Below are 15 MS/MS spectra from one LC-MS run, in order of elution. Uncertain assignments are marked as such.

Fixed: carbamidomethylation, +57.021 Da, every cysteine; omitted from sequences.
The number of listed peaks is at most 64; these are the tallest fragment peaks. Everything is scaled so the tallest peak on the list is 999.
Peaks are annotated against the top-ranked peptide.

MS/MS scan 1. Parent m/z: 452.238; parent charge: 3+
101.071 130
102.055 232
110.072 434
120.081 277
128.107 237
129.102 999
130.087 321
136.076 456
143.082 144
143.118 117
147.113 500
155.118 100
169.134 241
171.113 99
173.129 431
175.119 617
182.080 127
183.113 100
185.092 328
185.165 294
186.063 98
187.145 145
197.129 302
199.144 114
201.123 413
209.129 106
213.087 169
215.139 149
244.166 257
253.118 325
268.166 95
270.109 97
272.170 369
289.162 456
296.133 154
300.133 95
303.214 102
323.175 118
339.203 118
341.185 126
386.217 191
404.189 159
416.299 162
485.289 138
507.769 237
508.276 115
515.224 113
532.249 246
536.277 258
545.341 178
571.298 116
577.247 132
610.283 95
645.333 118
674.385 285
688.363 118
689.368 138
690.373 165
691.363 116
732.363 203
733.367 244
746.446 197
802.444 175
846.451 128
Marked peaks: 175.119: y1 | 303.214: y2 | 416.299: y3 | 545.341: y4 | 674.385: y5 | 802.444: y7 | 507.769: y9^2+ | 536.277: y10^2+ | 197.129: b2 | 341.185: b4 | 610.283: b7 | 323.175: b4-H2O | 169.134: a2 | 270.109: int(GPD) | 102.055: immonium E
Possible sequences:
- (+26.02)-LGSGPDGAEEIKR [0.85]
Protein: Ribosomal protein S6 kinase alpha-1 (Rps6ka1, P18653); Taxon: Mus musculus

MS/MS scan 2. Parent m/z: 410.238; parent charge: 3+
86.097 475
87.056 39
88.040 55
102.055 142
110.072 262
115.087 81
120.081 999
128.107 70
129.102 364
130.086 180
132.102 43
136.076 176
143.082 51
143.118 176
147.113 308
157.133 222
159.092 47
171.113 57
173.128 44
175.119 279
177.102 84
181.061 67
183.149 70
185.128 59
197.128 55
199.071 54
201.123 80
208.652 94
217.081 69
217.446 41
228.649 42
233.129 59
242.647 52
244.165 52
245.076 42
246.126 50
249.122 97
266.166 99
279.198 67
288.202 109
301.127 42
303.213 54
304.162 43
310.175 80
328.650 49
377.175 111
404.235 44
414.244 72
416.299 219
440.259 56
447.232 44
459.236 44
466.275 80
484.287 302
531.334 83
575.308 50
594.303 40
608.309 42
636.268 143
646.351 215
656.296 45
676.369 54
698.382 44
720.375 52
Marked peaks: 147.113: y1 | 303.213: y2 | 416.299: y3 | 208.652: y3^2+ | 266.166: y4^2+ | 646.351: y5 | 484.287: b4 | 242.647: b4^2+ | 698.382: b6 | 129.102: y1-H2O | 130.086: y1-NH3 | 466.275: b4-H2O | 404.235: parent-H2O^3+ | 86.097: immonium L/I | 88.040: immonium D
Possible sequences:
- (+26.02)-SRLTVDDIRK [0.75]

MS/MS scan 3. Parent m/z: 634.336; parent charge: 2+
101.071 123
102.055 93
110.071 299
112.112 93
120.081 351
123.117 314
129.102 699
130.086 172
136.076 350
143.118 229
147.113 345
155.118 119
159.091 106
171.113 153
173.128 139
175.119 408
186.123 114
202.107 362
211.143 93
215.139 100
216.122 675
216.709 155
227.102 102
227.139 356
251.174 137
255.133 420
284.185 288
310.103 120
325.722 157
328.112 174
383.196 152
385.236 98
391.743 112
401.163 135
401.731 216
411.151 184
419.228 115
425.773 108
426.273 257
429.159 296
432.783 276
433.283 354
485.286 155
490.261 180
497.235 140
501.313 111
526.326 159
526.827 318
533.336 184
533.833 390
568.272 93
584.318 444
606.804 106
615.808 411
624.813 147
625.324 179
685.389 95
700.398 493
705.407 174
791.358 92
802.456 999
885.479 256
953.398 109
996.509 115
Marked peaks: 147.113: y1 | 419.228: y4 | 490.261: y5 | 700.398: y7 | 885.479: y10 | 255.133: b2 | 383.196: b3 | 497.235: b5 | 568.272: b6 | 129.102: y1-H2O | 130.086: y1-NH3 | 996.509: y11-NH3 | 112.112: a1 | 227.139: a2 | 625.324: parent-H2O^2+ | 101.071: immonium Q
Possible sequences:
- (+26.02)-LDQGGAPLAGTNK [0.85]
Protein: Fructose-bisphosphate aldolase B (Aldob, Q91Y97); Taxon: Mus musculus

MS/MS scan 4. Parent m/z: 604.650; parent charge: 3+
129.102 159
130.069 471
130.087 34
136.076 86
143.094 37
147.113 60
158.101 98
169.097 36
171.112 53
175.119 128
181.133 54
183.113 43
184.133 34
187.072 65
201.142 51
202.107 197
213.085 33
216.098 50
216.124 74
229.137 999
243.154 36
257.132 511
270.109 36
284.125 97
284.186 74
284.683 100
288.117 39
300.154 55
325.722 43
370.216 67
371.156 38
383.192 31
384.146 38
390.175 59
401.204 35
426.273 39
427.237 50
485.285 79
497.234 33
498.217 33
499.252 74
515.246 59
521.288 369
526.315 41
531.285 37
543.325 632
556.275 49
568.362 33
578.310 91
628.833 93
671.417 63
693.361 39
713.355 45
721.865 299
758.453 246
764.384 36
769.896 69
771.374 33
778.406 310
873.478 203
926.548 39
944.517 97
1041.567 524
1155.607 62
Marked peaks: 175.119: y1 | 543.325: y5 | 671.417: y6 | 758.453: y7 | 873.478: y8 | 944.517: y9 | 1041.567: y10 | 521.288: y10^2+ | 1155.607: y11 | 578.310: y11^2+ | 628.833: y12^2+ | 693.361: y13^2+ | 721.865: y14^2+ | 778.406: y15^2+ | 257.132: b2 | 370.216: b3 | 427.237: b4 | 556.275: b5 | 771.374: b7 | 713.355: y14-NH3^2+ | 769.896: y15-NH3^2+ | 229.137: a2 | 169.097: int(PA) | 171.112: int(LG) | 187.072: int(GE) | 216.098: int(TN) | 270.109: int(GET-H2O) | 284.125: int(PAD) | 288.117: int(GET) | 300.154: int(LGE) | 371.156: int(PADS) | 401.204: int(LGET) | 499.252: int(PADSK)
Possible sequences:
- (+26.02)-VMLGETNPADSKPGTIR [0.85]

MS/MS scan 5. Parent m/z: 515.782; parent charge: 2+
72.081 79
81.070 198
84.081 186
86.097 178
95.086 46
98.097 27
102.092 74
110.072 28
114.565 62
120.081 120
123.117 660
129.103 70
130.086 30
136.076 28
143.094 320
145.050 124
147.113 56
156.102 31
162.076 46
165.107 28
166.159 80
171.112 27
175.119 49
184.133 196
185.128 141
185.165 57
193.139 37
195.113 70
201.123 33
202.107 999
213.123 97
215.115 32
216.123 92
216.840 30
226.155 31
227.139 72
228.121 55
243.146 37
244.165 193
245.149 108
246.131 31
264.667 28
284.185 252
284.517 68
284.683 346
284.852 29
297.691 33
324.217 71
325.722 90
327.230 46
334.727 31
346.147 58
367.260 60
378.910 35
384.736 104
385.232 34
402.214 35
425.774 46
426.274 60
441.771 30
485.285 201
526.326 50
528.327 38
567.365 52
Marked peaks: 147.113: y1 | 244.165: y2 | 213.123: b2 | 129.103: y1-H2O | 130.086: y1-NH3 | 226.155: y2-H2O | 227.139: y2-NH3 | 195.113: b2-H2O | 98.097: a1 | 185.128: a2 | 72.081: immonium V | 84.081: immonium K-NH3 | 86.097: immonium L/I | 120.081: immonium F
Possible sequences:
- (+26.02)-VSFAGDAIPK [0.40]

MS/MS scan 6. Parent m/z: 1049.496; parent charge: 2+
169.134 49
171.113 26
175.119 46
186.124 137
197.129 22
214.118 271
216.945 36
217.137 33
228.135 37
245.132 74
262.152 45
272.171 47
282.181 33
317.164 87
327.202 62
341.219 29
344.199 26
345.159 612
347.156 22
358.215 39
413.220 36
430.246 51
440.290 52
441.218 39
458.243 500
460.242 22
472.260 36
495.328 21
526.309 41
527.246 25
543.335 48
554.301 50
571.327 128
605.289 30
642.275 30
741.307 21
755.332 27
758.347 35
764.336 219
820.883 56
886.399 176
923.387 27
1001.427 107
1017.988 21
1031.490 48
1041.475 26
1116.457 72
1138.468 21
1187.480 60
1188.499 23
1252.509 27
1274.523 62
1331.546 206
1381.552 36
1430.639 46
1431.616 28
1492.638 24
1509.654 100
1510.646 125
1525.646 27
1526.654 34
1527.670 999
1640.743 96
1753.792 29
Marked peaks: 605.289: y5 | 758.347: y6 | 886.399: y8 | 1001.427: y9 | 1116.457: y10 | 1274.523: y12 | 1331.546: y13 | 1527.670: y15 | 764.336: y15^2+ | 1640.743: y16 | 820.883: y16^2+ | 214.118: b2 | 345.159: b3 | 458.243: b4 | 571.327: b5 | 1509.654: y15-H2O | 1510.646: y15-NH3 | 755.332: y15-H2O^2+ | 441.218: b4-NH3 | 554.301: b5-NH3 | 186.124: a2 | 317.164: a3 | 430.246: a4 | 543.335: a5 | 169.134: int(PV-CO) | 197.129: int(PV) | 217.137: int(ML-CO) | 245.132: int(ML) | 344.199: int(VML) | 358.215: int(MLL) | 527.246: int(PVGSAD)
Possible sequences:
- NVMLLPVGSADDGAH(+15.99)SQNEK [0.90]
Elemental formula: C86H140N26O33S; Protein: Cytosolic non-specific dipeptidase (Cndp2, Q9D1A2); Taxon: Mus musculus

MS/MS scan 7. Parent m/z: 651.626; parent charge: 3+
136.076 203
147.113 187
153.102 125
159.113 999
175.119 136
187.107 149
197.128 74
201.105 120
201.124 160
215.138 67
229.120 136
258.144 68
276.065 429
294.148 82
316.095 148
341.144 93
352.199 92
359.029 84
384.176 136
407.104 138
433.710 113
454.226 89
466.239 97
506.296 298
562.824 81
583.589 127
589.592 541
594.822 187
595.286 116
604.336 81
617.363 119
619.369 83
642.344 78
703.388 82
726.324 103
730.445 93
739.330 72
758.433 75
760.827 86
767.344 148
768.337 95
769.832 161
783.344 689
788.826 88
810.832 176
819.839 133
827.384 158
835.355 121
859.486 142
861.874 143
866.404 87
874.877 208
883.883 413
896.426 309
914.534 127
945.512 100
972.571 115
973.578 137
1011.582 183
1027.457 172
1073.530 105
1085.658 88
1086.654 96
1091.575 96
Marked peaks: 147.113: y1 | 604.336: y6 | 726.324: y13^2+ | 769.832: y14^2+ | 835.355: y15^2+ | 883.883: y16^2+ | 589.592: y16^3+ | 187.107: b2 | 258.144: y2-H2O | 760.827: y14-H2O^2+ | 874.877: y16-H2O^2+ | 159.113: a2 | 136.076: immonium Y
Possible sequences:
- SVPMSTVFYPSDGVATEK plus a calcium ion in place of two protons (+37.947 Da), site not determined [0.40]

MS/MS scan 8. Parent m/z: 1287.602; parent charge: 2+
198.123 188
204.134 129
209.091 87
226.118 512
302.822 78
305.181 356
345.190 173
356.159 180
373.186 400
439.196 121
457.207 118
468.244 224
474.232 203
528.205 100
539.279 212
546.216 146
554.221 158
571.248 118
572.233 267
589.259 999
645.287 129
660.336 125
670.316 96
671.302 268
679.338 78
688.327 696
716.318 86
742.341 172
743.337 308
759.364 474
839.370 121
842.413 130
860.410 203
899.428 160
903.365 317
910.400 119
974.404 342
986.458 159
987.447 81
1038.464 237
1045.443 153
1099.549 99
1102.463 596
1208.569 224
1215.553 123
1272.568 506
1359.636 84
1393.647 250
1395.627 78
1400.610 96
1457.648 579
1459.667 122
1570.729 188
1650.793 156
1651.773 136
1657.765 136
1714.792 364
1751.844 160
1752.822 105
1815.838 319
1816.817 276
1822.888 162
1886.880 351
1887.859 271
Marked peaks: 204.134: y2 | 305.181: y3 | 468.244: y4 | 539.279: y5 | 743.337: y7 | 903.365: y8 | 974.404: y9 | 1045.443: y10 | 1102.463: y11 | 1215.553: y12 | 1272.568: y13 | 1457.648: y15 | 1570.729: y16 | 1657.765: y17 | 1714.792: y18 | 1815.838: y19 | 1886.880: y20 | 226.118: b2 | 373.186: b3 | 474.232: b4 | 589.259: b5 | 688.327: b6 | 759.364: b7 | 860.410: b8 | 679.338: y7-CH4SO | 839.370: y8-CH4SO | 910.400: y9-CH4SO | 1038.464: y11-CH4SO | 1208.569: y13-CH4SO | 1393.647: y15-CH4SO | 1650.793: y18-CH4SO | 209.091: b2-NH3 | 356.159: b3-NH3 | 457.207: b4-NH3 | 571.248: b5-H2O | 572.233: b5-NH3 | 670.316: b6-H2O | 671.302: b6-NH3 | 742.341: b7-NH3 | 899.428: b9-H2O | 986.458: b10-H2O | 987.447: b10-NH3 | 198.123: a2 | 345.190: a3 | 660.336: a6
Possible sequences:
- (+26.02)-QAFTDVATGSLGQGLGAACGM(+15.99)AYTGK [0.85]
Protein: Transketolase (Tkt, P40142); Taxon: Mus musculus

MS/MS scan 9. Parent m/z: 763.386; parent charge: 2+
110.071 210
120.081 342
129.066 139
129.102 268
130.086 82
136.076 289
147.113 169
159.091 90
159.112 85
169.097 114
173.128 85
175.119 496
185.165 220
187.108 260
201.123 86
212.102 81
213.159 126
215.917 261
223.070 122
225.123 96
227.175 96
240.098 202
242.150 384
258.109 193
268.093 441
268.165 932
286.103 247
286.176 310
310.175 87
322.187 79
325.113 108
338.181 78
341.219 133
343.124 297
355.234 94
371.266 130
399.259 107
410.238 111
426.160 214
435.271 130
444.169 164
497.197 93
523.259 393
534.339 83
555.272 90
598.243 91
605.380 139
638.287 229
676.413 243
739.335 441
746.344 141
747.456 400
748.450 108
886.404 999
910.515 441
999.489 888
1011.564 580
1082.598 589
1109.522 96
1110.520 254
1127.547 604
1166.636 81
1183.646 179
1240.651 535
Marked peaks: 175.119: y1 | 322.187: y2 | 435.271: y3 | 534.339: y4 | 605.380: y5 | 676.413: y6 | 747.456: y7 | 910.515: y8 | 1011.564: y9 | 1082.598: y10 | 1183.646: y11 | 286.103: b2 | 343.124: b3 | 444.169: b4 | 268.093: b2-H2O | 325.113: b3-H2O | 426.160: b4-H2O | 497.197: b5-H2O | 598.243: b6-H2O | 129.066: a1 | 258.109: a2 | 185.165: int(VL-CO) | 213.159: int(VL) | 242.150: int(AAV) | 355.234: int(AAVL) | 120.081: immonium F | 136.076: immonium Y
Possible sequences:
- (+42.01)-NEGTATYAAAVLFR [0.80]

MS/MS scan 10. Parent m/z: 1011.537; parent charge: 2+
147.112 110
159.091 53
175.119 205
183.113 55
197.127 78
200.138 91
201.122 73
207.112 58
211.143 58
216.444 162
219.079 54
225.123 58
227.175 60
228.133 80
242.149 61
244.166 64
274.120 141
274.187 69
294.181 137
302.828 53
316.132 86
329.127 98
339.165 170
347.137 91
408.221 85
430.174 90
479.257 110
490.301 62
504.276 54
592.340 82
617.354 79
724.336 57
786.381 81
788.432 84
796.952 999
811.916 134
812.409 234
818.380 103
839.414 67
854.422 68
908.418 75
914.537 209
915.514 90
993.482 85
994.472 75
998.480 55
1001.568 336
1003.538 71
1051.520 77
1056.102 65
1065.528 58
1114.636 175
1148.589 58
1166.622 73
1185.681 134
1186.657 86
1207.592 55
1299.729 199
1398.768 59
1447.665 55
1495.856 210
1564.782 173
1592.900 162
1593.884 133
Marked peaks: 175.119: y1 | 274.187: y2 | 504.276: y4 | 617.354: y5 | 914.537: y8 | 1001.568: y9 | 1114.636: y10 | 1185.681: y11 | 1299.729: y12 | 1398.768: y13 | 1495.856: y14 | 1592.900: y15 | 796.952: y15^2+ | 316.132: b2 | 430.174: b3 | 908.418: b8 | 788.432: y15-NH3^2+ | 183.113: int(IS-H2O) | 197.127: int(PV) | 201.122: int(IS) | 294.181: int(PPV) | 408.221: int(NPPV) | 479.257: int(PPVNA) | 592.340: int(PPVNAI)
Possible sequences:
- (+42.01)-LCNPPVNAISPTVITEVR [0.85]
Elemental formula: C88H148N24O28S; Protein: Peroxisomal bifunctional enzyme (Ehhadh, Q9DBM2); Taxon: Mus musculus

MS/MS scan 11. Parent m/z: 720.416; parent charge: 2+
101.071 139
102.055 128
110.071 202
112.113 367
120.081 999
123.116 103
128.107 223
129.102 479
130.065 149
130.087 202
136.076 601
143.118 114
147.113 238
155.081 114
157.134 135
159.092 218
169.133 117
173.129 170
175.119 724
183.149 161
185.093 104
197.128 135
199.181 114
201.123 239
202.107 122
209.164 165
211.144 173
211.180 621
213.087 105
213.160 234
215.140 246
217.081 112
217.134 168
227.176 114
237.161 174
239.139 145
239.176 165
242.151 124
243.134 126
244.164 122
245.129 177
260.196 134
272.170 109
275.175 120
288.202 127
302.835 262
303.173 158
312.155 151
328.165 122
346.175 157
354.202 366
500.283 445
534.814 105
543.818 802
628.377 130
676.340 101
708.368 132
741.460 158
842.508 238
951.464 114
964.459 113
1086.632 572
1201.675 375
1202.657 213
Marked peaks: 175.119: y1 | 500.283: y4 | 628.377: y5 | 741.460: y6 | 842.508: y7 | 1086.632: y9 | 543.818: y9^2+ | 239.176: b2 | 354.202: b3 | 534.814: y9-H2O^2+ | 211.180: a2 | 328.165: int(PFT-H2O) | 346.175: int(PFT) | 120.081: immonium F
Possible sequences:
- (+26.02)-VLDPFTIKPLDR [0.85]
Protein: Transketolase (Tkt, P40142); Taxon: Mus musculus

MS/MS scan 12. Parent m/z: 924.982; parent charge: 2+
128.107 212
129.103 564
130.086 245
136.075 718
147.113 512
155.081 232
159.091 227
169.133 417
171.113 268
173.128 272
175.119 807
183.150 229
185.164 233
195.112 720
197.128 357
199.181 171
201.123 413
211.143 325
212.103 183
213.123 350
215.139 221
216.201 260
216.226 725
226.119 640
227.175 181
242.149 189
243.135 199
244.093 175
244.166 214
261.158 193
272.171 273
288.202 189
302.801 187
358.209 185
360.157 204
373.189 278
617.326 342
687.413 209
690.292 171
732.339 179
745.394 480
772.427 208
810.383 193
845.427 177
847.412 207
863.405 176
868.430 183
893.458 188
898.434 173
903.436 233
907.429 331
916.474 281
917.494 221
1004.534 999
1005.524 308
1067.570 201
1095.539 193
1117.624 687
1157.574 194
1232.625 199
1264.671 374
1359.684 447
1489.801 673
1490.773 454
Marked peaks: 175.119: y1 | 288.202: y2 | 687.413: y6 | 917.494: y8 | 1004.534: y9 | 1117.624: y10 | 1264.671: y11 | 1489.801: y13 | 745.394: y13^2+ | 213.123: b2 | 360.157: b3 | 732.339: b6 | 845.427: b7 | 195.112: b2-H2O | 128.107: a1 | 916.474: parent-NH3^2+ | 373.189: int(PQF)
Possible sequences:
- (+42.01)-LGM(+15.99)PQFLSTEAQSLLR [0.75]

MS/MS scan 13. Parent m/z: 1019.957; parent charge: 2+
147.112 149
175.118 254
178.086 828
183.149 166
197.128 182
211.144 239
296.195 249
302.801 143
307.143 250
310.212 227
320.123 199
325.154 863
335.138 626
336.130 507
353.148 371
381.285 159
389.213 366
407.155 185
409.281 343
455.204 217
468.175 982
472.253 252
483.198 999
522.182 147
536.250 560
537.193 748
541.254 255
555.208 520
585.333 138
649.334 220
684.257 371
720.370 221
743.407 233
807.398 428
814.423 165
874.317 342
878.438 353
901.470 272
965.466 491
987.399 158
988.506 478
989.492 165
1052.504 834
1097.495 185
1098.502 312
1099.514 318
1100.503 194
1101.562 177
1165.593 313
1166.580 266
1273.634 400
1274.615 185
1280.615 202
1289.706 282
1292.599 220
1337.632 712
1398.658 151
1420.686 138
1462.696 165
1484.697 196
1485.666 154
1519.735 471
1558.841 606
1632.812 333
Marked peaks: 147.112: y1 | 389.213: y4 | 536.250: y5 | 649.334: y6 | 720.370: y7 | 807.398: y8 | 878.438: y9 | 965.466: y10 | 1052.504: y11 | 1165.593: y12 | 1280.615: y13 | 1337.632: y14 | 1484.697: y15 | 353.148: b2 | 468.175: b3 | 555.208: b4 | 874.317: b7 | 987.399: b8 | 472.253: y5-CH4SO | 585.333: y6-CH4SO | 743.407: y8-CH4SO | 901.470: y10-CH4SO | 988.506: y11-CH4SO | 1273.634: y14-CH4SO | 335.138: b2-H2O | 537.193: b4-H2O | 684.257: b5-H2O | 1485.666: b14-H2O | 178.086: a1 | 325.154: a2 | 320.123: int(FGD) | 407.155: int(DSFG)
Possible sequences:
- (+42.01)-YFDSFGDLSSASAIM(+15.99)GNAK [0.85]
Elemental formula: C89H131N21O32S

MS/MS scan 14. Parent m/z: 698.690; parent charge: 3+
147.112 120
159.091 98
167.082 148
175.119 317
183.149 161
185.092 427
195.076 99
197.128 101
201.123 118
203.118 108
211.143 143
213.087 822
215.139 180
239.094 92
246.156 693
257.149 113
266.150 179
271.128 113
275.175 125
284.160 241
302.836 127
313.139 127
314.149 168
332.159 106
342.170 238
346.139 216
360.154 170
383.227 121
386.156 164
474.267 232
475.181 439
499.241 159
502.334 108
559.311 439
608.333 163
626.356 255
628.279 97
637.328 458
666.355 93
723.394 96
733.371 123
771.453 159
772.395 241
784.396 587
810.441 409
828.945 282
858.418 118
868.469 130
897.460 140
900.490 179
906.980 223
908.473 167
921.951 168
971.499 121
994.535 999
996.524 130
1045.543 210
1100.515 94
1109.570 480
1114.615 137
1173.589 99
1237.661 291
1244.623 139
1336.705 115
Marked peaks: 175.119: y1 | 246.156: y2 | 474.267: y4 | 637.328: y5 | 784.396: y6 | 994.535: y8 | 1109.570: y9 | 1237.661: y10 | 810.441: y14^2+ | 213.087: b2 | 360.154: b3 | 475.181: b4 | 1100.515: b10 | 195.076: b2-H2O | 185.092: a2 | 332.159: a3 | 183.149: int(PL-CO) | 211.143: int(PL) | 266.150: int(PSV-H2O) | 284.160: int(PSV) | 383.227: int(PSVV)
Possible sequences:
- (+26.02)-EGFDPSVVKDPLFYLDAR [0.90]
Protein: Long-chain fatty acid transport protein 4 (Slc27a4, Q91VE0); Taxon: Mus musculus

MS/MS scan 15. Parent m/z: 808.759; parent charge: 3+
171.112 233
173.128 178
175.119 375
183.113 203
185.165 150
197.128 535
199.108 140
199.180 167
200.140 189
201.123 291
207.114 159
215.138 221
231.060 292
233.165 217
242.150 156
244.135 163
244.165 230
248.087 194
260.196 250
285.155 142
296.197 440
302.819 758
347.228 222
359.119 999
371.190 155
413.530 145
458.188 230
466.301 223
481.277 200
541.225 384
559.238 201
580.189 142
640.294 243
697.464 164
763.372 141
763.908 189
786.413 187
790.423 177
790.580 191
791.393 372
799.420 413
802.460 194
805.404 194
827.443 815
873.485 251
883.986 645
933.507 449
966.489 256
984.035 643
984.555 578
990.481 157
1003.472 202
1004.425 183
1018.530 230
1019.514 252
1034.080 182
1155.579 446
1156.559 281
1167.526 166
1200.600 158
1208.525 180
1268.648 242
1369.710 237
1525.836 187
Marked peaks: 260.196: y2 | 347.228: y3 | 802.460: y8 | 1155.579: y11 | 1369.710: y13 | 1525.836: y15 | 827.443: y17^2+ | 883.986: y18^2+ | 933.507: y19^2+ | 984.035: y20^2+ | 231.060: b2 | 359.119: b3 | 458.188: b4 | 559.238: b5 | 984.555: y10-H2O | 790.423: y16-NH3^2+ | 541.225: b5-H2O | 640.294: b6-H2O | 966.489: b20-NH3^2+ | 171.112: int(IG) | 173.128: int(VT-CO) | 183.113: int(VT-H2O) | 197.128: int(TL-H2O) | 201.123: int(VT) | 215.138: int(TL) | 242.150: int(IGA) | 285.155: int(GAGV)
Possible sequences:
- DDQVTVIGAGVTLH(+15.99)EALAAAESLK [0.50]

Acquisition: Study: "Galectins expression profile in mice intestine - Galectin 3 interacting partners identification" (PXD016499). The biological material was derived from Mus musculus. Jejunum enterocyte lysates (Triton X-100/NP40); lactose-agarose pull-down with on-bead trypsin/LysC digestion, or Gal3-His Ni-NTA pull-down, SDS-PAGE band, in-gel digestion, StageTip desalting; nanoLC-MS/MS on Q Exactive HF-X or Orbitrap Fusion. Experimental condition: strain: C57BL/6; material: jejunum enterocytes. The sample was digested using trypsin. Fragmentation was done with HCD.